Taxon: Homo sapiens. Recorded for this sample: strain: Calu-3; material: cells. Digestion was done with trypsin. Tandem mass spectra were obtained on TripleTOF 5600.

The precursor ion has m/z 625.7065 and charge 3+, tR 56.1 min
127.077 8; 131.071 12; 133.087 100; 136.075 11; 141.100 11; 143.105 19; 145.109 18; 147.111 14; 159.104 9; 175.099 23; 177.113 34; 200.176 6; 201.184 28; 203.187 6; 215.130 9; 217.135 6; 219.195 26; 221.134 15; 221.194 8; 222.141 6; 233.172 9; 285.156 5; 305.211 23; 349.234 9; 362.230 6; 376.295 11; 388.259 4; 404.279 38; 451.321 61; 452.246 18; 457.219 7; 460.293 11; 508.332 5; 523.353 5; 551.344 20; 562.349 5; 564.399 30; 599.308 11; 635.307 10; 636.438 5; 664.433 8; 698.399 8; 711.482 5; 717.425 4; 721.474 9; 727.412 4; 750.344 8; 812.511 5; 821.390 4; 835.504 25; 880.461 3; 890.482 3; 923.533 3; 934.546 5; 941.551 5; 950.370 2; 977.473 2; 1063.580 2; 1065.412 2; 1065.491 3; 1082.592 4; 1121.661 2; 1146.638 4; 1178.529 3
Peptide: (itraq8)-VFLGNVETFIK(itraq8), 90%
Modified residues: an iTRAQ 8-plex tag on the N-terminus and an iTRAQ 8-plex tag on K11
Chemical formula: C75[13C]14H143N19[15N]2O22
Bond coverage: 9 of 10
From protein: Elongator complex protein 1 (ELP1, O95163)
Protein's organism: Homo sapiens
Measured neutral mass: 1874.098 Da
Stretches of unproven order: G4-N5
Ion assignments:
451.32 y1
404.28 b1
564.40 y2
835.50 b5
305.21 whole tag
551.34 b2
664.43 b3
636.44 a3
711.48 y3
285.16 LGN internal
523.35 a2
812.51 y4
941.55 y5
727.41 y10-H2O^2
1146.64 b8-H2O
923.53 y5-H2O